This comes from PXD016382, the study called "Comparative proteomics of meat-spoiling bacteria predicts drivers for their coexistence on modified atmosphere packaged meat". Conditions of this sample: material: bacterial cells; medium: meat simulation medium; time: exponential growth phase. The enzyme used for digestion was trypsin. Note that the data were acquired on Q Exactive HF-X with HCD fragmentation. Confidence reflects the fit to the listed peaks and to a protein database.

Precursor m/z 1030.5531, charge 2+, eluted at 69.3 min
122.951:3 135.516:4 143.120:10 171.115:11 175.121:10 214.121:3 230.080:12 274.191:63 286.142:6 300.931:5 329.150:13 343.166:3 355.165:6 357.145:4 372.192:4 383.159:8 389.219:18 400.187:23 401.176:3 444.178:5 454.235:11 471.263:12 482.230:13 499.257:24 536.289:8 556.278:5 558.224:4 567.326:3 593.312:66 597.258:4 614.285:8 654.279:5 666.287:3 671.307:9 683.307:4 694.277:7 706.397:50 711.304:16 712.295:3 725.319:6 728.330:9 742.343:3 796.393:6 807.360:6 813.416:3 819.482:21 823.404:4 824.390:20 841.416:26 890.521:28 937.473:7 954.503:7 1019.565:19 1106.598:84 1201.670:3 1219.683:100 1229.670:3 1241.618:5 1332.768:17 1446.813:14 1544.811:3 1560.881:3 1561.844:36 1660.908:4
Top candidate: AVDNVN(+0.98)NIISEAILGFDVR - secure
Modifications: deamidation on N6
Theoretical neutral mass: 2059.0586 Da
Matched intensity: 88%
Bond coverage: 17 of 18
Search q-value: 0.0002
Residues whose order the peaks leave open: A1-V2
Fragment ions: 1219.683 = y11+; 1106.598 = y10+; 593.312 = y5+; 274.191 = y2+; 706.397 = y6+; 1561.844 = y14+; 890.521 = y8+; 841.416 = b8+; 499.257 = b5+; 400.187 = b4+; 819.482 = y7+; 824.390 = b8-NH3+; 1019.565 = y9+; 389.219 = y3+; 1332.768 = y12+; 711.304 = b7-NH3+; 1446.813 = y13+; 482.230 = b5-NH3+; 329.150 = int(VDN); 230.080 = int(DN); 471.263 = a5+; 171.115 = b2+; 175.121 = y1+; 143.120 = a2+; 728.330 = b7+; 536.289 = y4+; 614.285 = b6+; 383.159 = b4-NH3+; 954.503 = b9+; 937.473 = b9-NH3+; 286.142 = b3+; 444.178 = int(DNVN(+0.98)); 1241.618 = b12+; 1660.908 = y15+; 597.258 = b6-NH3+; 823.404 = b8-H2O+; 372.192 = y3-NH3+; 214.121 = int(NV); 813.416 = a8+; 343.166 = int(N(+0.98)NI); 1544.811 = y14-NH3+; 1201.670 = y11-H2O+